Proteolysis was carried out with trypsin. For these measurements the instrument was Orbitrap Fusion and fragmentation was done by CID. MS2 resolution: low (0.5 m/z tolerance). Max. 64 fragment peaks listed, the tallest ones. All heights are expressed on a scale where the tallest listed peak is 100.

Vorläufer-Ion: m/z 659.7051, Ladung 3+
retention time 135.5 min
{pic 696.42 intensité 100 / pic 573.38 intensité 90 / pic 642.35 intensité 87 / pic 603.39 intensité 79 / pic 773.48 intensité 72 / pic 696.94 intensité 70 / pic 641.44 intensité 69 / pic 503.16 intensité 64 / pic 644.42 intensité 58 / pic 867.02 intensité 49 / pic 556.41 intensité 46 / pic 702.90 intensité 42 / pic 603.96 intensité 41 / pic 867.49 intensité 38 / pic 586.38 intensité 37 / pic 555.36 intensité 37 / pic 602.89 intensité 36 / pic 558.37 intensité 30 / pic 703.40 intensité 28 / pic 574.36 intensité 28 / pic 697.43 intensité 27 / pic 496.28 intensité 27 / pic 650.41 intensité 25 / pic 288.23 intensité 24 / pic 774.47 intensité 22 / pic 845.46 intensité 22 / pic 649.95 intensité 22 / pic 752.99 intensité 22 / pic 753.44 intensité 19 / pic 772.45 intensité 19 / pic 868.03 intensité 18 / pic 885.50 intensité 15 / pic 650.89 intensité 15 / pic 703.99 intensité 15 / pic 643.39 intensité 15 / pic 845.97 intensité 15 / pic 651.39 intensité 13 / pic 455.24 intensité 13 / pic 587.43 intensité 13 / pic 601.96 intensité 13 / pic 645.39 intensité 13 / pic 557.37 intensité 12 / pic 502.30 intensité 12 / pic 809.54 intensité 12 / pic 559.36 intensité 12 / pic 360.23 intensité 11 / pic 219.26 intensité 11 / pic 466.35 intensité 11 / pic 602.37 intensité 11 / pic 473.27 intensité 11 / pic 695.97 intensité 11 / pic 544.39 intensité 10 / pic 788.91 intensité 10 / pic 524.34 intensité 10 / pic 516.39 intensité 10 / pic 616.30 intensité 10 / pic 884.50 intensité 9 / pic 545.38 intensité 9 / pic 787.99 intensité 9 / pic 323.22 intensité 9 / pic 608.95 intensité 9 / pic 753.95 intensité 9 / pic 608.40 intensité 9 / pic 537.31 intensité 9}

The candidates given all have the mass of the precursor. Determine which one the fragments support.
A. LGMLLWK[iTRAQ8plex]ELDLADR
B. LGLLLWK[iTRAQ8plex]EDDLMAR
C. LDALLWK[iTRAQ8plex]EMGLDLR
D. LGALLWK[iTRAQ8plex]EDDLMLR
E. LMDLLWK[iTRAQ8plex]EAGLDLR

Candidate E, LMDLLWK[iTRAQ8plex]EAGLDLR. Matches among the b and y ions: 1 for A, 3 for B, 7 for C, 4 for D and 18 for E.

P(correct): 0.99
Annotated peaks:
- y9++, 696.42
- y5, 573.38
- y7, 773.48
- y6, 644.42
- y12++, 867.02
- b9++, 702.90
- b5, 586.38
- b7++, 602.89
- a5, 558.37
- y5 13C, 574.36
- y2, 288.23
- y7 13C, 774.47
- b12++, 845.46
- y10++, 752.99
- b6, 772.45
- b4-H2O, 455.24
- b5 13C, 587.43
- y6 13C, 645.39
- y11++, 809.54
- b3, 360.23
- b4, 473.27
- y4, 516.39
- b11++, 787.99